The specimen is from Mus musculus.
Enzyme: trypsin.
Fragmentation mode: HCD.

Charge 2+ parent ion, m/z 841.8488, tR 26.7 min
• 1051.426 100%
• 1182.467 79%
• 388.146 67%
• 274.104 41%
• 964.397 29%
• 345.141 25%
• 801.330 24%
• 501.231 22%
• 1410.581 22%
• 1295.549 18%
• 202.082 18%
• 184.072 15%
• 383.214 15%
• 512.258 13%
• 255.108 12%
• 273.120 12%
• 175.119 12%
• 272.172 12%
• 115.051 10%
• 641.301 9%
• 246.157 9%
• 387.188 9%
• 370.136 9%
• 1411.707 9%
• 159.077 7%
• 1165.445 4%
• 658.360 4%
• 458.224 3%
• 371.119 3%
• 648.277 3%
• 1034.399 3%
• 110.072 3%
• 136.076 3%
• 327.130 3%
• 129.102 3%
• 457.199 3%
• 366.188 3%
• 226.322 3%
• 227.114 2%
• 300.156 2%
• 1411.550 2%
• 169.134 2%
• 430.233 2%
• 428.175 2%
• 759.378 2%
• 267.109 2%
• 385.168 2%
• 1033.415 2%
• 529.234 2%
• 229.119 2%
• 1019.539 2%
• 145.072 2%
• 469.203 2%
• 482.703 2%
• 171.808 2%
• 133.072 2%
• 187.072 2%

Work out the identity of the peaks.
y1 +R (175.119) | y2 +A (246.157) | y3 +H (383.214) | y4 +E (512.258) | y5 +E (641.301) | y6 +C(+57.02) (801.330) | y7 +Y (964.397) | y7 2+ (482.703) | y8 +S (1051.426) | y9 +M (1182.467) | y10 +L (1295.549) | y10 2+ (648.277) | y11 +D (1410.581) | b1 +(+43.01)-A (115.051) | b2 +S (202.082) | b3 +A (273.120) | b4 +D (388.146) | b5 +L (501.231) | y3-NH3 (366.188) | y8-H2O (1033.415) | y8-NH3 (1034.399) | y9-NH3 (1165.445) | b2-H2O (184.072) | b3-H2O (255.108) | b4-H2O (370.136) | int(SA) (159.077) | int(AD) (187.072) | int(DL) (229.119) | int(EH) (267.109) | int(SAD) (274.104) | int(ADL) (300.156) | int(SADL) (387.188) | immonium H (110.072) | immonium Y (136.076)

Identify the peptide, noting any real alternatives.
1. (+43.01)-ASADLMSYC(+57.02)EEHAR (0.90)